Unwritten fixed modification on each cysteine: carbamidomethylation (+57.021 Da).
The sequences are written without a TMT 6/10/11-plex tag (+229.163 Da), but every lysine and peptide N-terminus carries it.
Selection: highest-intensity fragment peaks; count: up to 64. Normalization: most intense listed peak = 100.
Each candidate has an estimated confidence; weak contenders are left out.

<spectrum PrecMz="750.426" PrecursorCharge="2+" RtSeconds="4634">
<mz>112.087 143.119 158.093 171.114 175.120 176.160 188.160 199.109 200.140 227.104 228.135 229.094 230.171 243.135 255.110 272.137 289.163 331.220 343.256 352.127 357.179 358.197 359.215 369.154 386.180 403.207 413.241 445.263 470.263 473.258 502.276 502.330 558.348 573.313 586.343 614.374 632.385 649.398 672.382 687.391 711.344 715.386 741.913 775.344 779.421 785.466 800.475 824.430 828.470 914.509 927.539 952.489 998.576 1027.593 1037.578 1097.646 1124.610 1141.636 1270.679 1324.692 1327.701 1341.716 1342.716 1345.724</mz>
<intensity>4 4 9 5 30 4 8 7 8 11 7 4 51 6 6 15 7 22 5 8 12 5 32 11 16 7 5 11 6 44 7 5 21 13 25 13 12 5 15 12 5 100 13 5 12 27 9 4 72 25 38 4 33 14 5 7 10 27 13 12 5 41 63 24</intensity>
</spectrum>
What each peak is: 715.386 b4; 828.470 b5; 230.171 tag ion; 473.258 b2; 927.539 b6; 998.576 b7; 359.215 b1; 175.120 y1; 785.466 y7; 1141.636 y10; 586.343 b3; 914.509 y8; 331.220 a1; 558.348 a3; 386.180 y3-17; 272.137 y2-17; 672.382 y6; 1027.593 y9; 741.913 prec-17(2+); 573.313 y5; 357.179 int(NIE); 687.391 a4; 445.263 a2; 1124.610 y10-17; 158.093 y1-17; 800.475 a5; 200.140 int(NI-28); 502.276 y4; 228.135 int(NI); 403.207 y3; 289.163 y2; 1097.646 b8; 243.135 int(IE); 470.263 int(NIEI); 171.114 int(VA); 413.241 int(EIVA); 143.119 int(VA-28); 229.094 int(NN); 112.087 immonium R-17
Best hit: ENIEIVAVNNR
Confidence in the match: firm
Theoretical neutral mass: 1498.8306 Da
Intensity explained: 73%
Backbone bonds with an ion: 10 of 10
Protein match: Glyceraldehyde-3-phosphate dehydrogenase (Dhaf_2781, B8FX86)
Residues: 25-35
Species: Desulfitobacterium hafniense
Neutral mass: 1498.837 Da
Order taken from the database: none

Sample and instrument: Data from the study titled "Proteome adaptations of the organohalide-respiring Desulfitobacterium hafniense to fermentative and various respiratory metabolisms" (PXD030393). Organism: Desulfitobacterium hafniense DCB-2. Experimental condition: strain: DCB-2; material: cells; extract: OFF-Gel peptide fraction; fraction: 02. The proteins had been digested by trypsin. Mass spectrometer Orbitrap Fusion Lumos, fragmentation HCD.